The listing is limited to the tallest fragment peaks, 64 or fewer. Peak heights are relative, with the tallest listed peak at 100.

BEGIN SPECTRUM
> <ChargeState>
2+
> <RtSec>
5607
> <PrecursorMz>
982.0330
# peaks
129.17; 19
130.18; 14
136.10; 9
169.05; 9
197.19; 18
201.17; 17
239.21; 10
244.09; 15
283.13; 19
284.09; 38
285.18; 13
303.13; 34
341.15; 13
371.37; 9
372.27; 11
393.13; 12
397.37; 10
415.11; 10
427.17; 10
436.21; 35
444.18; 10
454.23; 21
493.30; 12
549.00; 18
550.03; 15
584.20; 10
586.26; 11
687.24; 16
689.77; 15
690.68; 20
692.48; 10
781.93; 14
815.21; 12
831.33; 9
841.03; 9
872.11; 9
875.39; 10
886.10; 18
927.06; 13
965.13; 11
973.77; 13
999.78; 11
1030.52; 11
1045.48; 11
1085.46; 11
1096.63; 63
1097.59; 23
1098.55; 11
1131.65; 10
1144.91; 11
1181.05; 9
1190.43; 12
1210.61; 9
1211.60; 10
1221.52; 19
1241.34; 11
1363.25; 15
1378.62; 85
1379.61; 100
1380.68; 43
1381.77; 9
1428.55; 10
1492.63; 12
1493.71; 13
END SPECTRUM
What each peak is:
- 586.26: y4
- 687.24: y5
- 815.21: y6
- 1096.63: y9
- 549.00: y9²⁺
- 1210.61: y10
- 1378.62: y12
- 689.77: y12²⁺
- 284.09: b3
- 454.23: b5-H2O
- 1131.65: b12-NH3
- 444.18: a5
- 136.10: immonium Y
- 1097.59: y9 iso1
Ranked matches:
#1 GLLSTLPANPLAQTYEFK: 99%
Modified residues: none | Bond coverage: 7 of 17 | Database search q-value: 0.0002 | Protein match: MGC80522 protein (zc3h7b.L, Q6DCZ5) | Protein positions: 385-402 | Precursor neutral mass: 1962.051 Da | Order not fixed by the main ion series: G1-L3, S4-L6, P7-A8, P10-A12, Y15-K18

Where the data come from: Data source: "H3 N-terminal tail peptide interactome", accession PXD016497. The sample under study is from Xenopus laevis. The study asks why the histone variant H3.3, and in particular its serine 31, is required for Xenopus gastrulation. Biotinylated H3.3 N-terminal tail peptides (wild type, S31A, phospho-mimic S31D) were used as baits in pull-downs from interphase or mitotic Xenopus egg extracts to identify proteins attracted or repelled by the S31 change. Sample details: material: egg extract; extract: biotinylated H3.3 N-terminal tail peptide pull-down, streptavidin beads. The sample was digested using trypsin. Data were collected with HCD fragmentation on Orbitrap Fusion. Expect fragment mass errors of up to 0.5 m/z.